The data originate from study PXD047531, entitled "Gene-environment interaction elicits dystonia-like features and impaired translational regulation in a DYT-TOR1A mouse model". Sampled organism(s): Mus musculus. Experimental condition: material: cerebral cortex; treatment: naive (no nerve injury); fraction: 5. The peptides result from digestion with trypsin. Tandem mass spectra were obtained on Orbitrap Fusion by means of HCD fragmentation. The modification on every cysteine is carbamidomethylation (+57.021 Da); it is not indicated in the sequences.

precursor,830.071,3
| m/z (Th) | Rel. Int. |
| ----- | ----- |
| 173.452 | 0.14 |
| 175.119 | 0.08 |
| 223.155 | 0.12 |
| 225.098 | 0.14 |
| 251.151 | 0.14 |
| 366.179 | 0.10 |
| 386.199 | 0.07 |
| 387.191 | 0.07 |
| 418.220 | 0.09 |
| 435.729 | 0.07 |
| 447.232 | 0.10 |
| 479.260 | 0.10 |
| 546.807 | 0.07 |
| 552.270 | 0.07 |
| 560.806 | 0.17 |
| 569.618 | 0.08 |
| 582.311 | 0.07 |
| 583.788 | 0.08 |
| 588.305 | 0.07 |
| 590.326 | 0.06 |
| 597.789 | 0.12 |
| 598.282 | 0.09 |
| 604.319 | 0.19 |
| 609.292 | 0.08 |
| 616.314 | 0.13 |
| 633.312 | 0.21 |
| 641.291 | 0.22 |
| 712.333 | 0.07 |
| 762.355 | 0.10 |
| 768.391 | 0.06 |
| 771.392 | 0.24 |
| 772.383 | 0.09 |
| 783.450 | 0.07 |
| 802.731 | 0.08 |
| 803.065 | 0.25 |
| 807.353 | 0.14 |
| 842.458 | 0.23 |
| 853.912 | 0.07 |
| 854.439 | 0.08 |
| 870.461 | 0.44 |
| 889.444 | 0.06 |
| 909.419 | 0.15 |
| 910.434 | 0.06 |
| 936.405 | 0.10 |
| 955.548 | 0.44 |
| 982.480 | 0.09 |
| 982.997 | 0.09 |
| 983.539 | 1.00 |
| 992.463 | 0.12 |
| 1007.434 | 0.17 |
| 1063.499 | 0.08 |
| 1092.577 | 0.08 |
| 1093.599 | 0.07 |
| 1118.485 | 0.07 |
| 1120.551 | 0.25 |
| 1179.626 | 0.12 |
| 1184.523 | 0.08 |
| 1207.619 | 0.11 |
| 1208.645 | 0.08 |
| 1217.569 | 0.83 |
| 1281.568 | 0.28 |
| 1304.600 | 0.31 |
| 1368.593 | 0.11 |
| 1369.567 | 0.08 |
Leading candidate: NFRPAGGAVLHSPGAM(ox)FEWGSQR 99%
Modifications: oxidation on M16; Formula: C110H162N34O31S; Monoisotopic mass: 2487.1866 Da; Share of listed intensity explained: 60%; Bonds covered: 12 of 22; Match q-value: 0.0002; Neutral mass: 2487.191 Da; Residues whose order the peaks leave open: N1-R3, P4-A8, G14-M16, G20-Q22
Fragment matches: [(175.119, "y1"), (386.199, "b8++"), (418.220, "b3"), (435.729, "b9++"), (447.232, "y4"), (560.806, "b11++"), (604.319, "b12++"), (609.292, "y11-CH4SO++"), (633.312, "y5"), (641.291, "y11++"), (762.355, "y6"), (771.392, "b8"), (842.458, "a9"), (870.461, "b9"), (909.419, "y7"), (955.548, "a10"), (983.539, "b10"), (992.463, "y8-CH4SO"), (1063.499, "y9-CH4SO"), (1184.523, "y10"), (1207.619, "b12"), (1217.569, "y11-CH4SO"), (1281.568, "y11"), (1304.600, "y12-CH4SO"), (1368.593, "y12")]